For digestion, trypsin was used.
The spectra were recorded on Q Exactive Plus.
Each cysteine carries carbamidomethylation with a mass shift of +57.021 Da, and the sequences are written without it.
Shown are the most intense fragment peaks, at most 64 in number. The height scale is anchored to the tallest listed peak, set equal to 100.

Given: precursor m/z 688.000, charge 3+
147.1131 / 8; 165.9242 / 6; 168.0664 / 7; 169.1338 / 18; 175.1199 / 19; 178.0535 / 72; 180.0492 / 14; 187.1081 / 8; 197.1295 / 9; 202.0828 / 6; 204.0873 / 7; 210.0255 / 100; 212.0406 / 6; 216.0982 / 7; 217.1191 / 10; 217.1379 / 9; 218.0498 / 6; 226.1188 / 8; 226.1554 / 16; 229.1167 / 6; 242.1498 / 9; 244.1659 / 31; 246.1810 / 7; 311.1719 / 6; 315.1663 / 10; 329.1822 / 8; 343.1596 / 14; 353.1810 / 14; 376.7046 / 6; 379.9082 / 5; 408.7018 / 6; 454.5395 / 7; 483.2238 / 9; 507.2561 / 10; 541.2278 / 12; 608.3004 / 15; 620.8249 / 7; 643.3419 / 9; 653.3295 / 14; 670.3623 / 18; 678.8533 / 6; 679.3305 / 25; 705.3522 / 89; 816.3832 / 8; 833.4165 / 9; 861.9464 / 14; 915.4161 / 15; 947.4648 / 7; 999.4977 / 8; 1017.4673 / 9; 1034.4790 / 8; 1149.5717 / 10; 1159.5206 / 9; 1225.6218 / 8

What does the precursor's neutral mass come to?
Taking the proton mass 1.00728 off the m/z and then multiplying by 3 gives 2060.978 Da.

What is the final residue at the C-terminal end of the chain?
It is arginine (R).

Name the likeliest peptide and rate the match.
VSGALDNSGNISNQPTSSSAR
Match confidence: 99%
Other candidates: none

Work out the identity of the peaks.
175.1199: y(1) | 187.1081: b(2) | 216.0982: SGA internal | 226.1188: b(3)-H2O | 242.1498: GAL internal | 315.1663: b(4) | 329.1822: SGAL internal | 343.1596: LDN internal | 353.1810: y(7)++ | 408.7018: y(8)-NH3++ | 507.2561: y(5) | 608.3004: y(6) | 705.3522: y(7) | 816.3832: y(8)-NH3 | 833.4165: y(8) | 915.4161: b(10) | 947.4648: y(9) | 1017.4673: y(10)-NH3 | 1034.4790: y(10)

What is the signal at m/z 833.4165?
The signal at m/z 833.4165 is annotated y(8): the last 8 residues (QPTSSSAR), charge 1+.